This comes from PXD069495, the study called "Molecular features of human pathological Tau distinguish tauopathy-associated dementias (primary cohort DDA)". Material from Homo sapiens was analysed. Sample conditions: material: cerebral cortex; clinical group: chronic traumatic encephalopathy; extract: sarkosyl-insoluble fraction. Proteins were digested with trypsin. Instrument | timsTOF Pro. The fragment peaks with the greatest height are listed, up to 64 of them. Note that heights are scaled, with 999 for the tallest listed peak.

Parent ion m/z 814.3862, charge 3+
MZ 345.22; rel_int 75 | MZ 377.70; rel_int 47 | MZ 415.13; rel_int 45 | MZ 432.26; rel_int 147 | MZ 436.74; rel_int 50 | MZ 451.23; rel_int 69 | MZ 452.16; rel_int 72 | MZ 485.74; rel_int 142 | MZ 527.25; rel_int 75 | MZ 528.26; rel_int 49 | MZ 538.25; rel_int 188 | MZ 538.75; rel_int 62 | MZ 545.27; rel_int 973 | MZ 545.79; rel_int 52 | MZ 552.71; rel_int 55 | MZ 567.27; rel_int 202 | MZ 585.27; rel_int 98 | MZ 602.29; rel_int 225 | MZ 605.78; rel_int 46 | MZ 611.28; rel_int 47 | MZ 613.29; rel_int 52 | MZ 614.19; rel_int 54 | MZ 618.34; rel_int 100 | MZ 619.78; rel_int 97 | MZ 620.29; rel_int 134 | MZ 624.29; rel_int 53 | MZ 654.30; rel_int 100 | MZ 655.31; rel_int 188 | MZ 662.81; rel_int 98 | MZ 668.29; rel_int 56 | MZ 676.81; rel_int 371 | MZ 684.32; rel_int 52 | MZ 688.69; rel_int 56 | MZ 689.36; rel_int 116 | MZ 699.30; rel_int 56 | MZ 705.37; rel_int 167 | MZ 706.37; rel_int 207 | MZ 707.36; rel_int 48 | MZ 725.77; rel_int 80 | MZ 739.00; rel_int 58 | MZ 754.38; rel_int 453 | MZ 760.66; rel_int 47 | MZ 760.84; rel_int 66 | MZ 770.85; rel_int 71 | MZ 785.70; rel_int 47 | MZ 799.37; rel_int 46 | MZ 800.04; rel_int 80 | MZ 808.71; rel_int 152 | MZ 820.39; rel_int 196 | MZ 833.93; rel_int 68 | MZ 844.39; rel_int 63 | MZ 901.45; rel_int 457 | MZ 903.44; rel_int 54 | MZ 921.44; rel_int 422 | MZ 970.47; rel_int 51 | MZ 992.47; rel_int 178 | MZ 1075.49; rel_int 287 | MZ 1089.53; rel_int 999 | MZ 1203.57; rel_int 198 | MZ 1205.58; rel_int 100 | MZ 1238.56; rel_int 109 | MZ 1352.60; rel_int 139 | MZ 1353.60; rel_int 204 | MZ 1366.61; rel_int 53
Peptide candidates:
1. ARPSDQVFC[+71.0371]YNPATDSWSAVR (secure)
Modifications: propionamide on C9
Theoretical neutral mass: 2440.1230 Da
Share of listed intensity explained: 75%
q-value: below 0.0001
From protein: Kelch repeat and BTB domain-containing protein 11 (KBTBD11, O94819)
Position in protein: 376-396
Species: Homo sapiens
Neutral mass: 2440.137 Da
Peak identities: y10 = 1089.53, y10++ = 545.27, b8 = 901.45, b7 = 754.38, y8 = 921.44, b11++ = 676.81, b9 = 1075.49, y11++ = 602.29, b11 isotope = 1353.60, y11 = 1203.57, y7 = 820.39, b9++ = 538.25, b6 = 655.31, y9 = 992.47, y6 = 705.37, p-NH3+++ = 808.71, y4 = 432.26, b11 = 1352.60, b10++ isotope = 620.29, b10 = 1238.56, y5 = 618.34, b10++ = 619.78, y3 = 345.22, b5 = 527.25, int C[+71.0371]YN = 452.16, y13++ = 770.85, b8++ = 451.23, b13++ = 760.84, y14++ = 844.39, b11-NH3++ = 668.29, y8-H2O = 903.44, y12 = 1366.61, b7++ = 377.70